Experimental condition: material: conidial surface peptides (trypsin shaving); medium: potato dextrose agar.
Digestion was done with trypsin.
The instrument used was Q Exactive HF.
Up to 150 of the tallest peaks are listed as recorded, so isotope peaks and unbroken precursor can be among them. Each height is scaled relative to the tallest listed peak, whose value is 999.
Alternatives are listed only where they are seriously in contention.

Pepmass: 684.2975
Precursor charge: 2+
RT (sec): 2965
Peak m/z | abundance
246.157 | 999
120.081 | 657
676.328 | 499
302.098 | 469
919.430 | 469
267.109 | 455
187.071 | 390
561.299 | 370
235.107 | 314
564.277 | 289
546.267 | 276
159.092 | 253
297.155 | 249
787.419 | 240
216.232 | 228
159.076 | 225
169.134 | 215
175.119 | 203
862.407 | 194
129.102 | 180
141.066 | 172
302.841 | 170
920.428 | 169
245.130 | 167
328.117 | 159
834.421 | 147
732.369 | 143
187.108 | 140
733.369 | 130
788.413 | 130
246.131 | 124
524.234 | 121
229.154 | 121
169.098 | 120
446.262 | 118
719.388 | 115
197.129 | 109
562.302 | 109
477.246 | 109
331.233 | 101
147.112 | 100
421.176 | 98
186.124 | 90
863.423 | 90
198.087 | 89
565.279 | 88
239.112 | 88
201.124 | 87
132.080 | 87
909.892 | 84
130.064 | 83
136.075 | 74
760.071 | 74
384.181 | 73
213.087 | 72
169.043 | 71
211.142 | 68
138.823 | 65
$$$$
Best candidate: ADDFGWDVTDAR
Match probability: 0.99
Competing matches: none in contention
Molecular formula: C59H82N16O22; Error: +1.1 ppm; Bond coverage: 8 of 11; Measured neutral mass: 1366.580 Da; Peptide ends: one end was not made by the enzyme; Order not fixed by the main ion series: A1-D2, V8-D10
Explained peaks: 175.12 [y1]; 246.16 [y2]; 561.30 [y5]; 676.33 [y6]; 862.41 [y7]; 919.43 [y8]; 187.07 [b2]; 302.10 [b3]; 159.08 [a2]; 201.12 [VT internal]; 120.08 [imm. F]; 159.09 [imm. W]; 562.30 [y5 iso1]; 920.43 [y8 iso1]